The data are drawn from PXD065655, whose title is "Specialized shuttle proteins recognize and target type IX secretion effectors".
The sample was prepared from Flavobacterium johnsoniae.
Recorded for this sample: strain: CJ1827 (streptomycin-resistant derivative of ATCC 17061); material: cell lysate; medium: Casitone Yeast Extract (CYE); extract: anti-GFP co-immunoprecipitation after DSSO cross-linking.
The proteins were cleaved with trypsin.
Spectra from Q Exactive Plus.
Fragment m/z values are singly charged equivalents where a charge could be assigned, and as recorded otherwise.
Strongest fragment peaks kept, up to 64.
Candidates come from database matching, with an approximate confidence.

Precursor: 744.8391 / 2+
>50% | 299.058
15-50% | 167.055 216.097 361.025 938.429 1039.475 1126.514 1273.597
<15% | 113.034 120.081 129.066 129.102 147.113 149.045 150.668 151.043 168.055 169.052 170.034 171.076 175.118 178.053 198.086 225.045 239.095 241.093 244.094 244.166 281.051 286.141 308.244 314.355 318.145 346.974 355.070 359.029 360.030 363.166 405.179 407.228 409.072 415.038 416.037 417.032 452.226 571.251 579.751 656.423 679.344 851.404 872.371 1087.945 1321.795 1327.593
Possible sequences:
1) TNFSTSD[+57.0215]NINYR, fairly confident
PTMs: carbamidomethylation on D7
Chemical formula: C62H93N19O24
Calculated monoisotopic mass: 1487.6641 Da
Error: -0.3 ppm
Matched intensity: 38%
Cleavages seen: 8 of 11
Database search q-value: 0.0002
Protein: GldJ (gldJ, Q8KRM8)
Position in protein: 438-449
Organism: Flavobacterium johnsoniae
Stretches of unproven order: T1-N2, N8-I9, N10-Y11
Interpreted peaks: {"175.118": "y1", "452.226": "y3", "679.344": "y5", "851.404": "y6", "938.429": "y7", "1039.475": "y8", "1126.514": "y9", "1273.597": "y10", "216.097": "b2", "363.166": "b3", "198.086": "b2-H2O", "120.081": "imm F"}